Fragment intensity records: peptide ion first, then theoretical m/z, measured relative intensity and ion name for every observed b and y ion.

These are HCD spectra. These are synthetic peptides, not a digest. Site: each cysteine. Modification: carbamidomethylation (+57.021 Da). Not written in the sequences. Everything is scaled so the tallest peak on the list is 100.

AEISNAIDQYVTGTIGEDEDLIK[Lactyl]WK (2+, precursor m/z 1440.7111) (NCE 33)
147.113 [34%] <y1>
201.087 [44%] <b2>
333.192 [77%] <y2>
533.308 [96%] <y3>
586.283 [100%] <b6>
646.392 [37%] <y4>
759.476 [26%] <y5>
1304.637 [44%] <y10>
1305.632 [34%] <b12>
1576.785 [33%] <b15>

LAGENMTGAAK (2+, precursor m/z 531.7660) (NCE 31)
147.113 [2%] <y1>
185.128 [7%] <b2>
218.150 [1%] <y2>
242.150 [69%] <b3>
289.187 [1%] <y3>
346.208 [4%] <y4>
346.673 [1%] <y7(2+)>
371.193 [7%] <b4>
411.195 [1%] <y8(2+)>
447.256 [5%] <y5>
475.224 [4%] <y10(2+)>
485.235 [1%] <b5>
578.297 [1%] <y6>
692.340 [34%] <y7>
821.382 [100%] <y8>
878.404 [14%] <y9>
949.441 [23%] <y10>

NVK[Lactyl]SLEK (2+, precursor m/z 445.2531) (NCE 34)
147.113 [22%] <y1>
214.119 [10%] <b2>
276.155 [21%] <y2>
307.679 [1%] <b5(2+)>
338.697 [2%] <y5(2+)>
388.232 [5%] <y6(2+)>
389.239 [18%] <y3>
414.235 [7%] <b3>
476.271 [44%] <y4>
501.267 [1%] <b4>
614.351 [1%] <b5>
676.388 [100%] <y5>
775.456 [9%] <y6>

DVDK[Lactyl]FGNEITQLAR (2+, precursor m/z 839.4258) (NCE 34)
175.119 [100%] <y1>
215.103 [23%] <b2>
246.156 [14%] <y2>
330.130 [8%] <b3>
359.240 [9%] <y3>
487.299 [11%] <y4>
588.346 [14%] <y5>
701.430 [20%] <y6>
1001.537 [56%] <y9>
1148.606 [35%] <y10>

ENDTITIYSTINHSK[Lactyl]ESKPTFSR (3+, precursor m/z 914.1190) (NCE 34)
175.119 [59%] <y1>
244.093 [8%] <b2>
359.120 [13%] <b3>
460.167 [18%] <b4>
607.320 [61%] <y5>
688.352 [9%] <y11(2+)>
745.373 [15%] <y12(2+)>
787.383 [10%] <b7>
822.447 [18%] <y7>
895.434 [10%] <b15(2+)>
895.955 [55%] <y15(2+)>
951.489 [12%] <y8>
977.487 [86%] <y16(2+)>
1034.029 [31%] <y17(2+)>
1067.519 [11%] <b18(2+)>
1084.553 [100%] <y18(2+)>
1141.095 [15%] <y19(2+)>
1151.605 [20%] <y9>
1238.638 [51%] <y10>
1375.696 [29%] <y11>
1489.739 [29%] <y12>

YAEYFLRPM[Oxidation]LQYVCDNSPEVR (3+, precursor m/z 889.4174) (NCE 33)
175.119 [39%] <y1>
235.108 [100%] <b2>
274.187 [37%] <y2>
364.150 [57%] <b3>
403.230 [3%] <y3>
500.283 [30%] <y4>
527.214 [9%] <b4>
587.315 [21%] <y5>
594.281 [3%] <b9(2+)>
674.282 [5%] <b5>
701.358 [74%] <y6>
714.853 [7%] <b11(2+)>
796.384 [5%] <b12(2+)>
816.385 [42%] <y7>
943.467 [39%] <b7>
996.985 [3%] <y16(2+)>
1187.555 [6%] <b9>
1300.639 [10%] <b10>
1428.698 [13%] <b11>
1591.761 [8%] <b12>

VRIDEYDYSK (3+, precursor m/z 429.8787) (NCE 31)
128.592 [1%] <b2(2+)>
147.113 [36%] <y1>
199.108 [8%] <y3(2+)>
234.145 [53%] <y2>
242.648 [6%] <b4(2+)>
256.177 [24%] <b2>
256.621 [1%] <y4(2+)>
307.169 [10%] <b5(2+)>
338.153 [5%] <y5(2+)>
369.261 [7%] <b3>
397.208 [58%] <y3>
484.288 [61%] <b4>
512.235 [72%] <y4>
571.262 [5%] <b9(2+)>
594.780 [6%] <y9(2+)>
613.330 [100%] <b5>
675.298 [21%] <y5>
776.394 [5%] <b6>
804.341 [6%] <y6>
891.421 [5%] <b7>
919.368 [4%] <y7>
1054.484 [1%] <b8>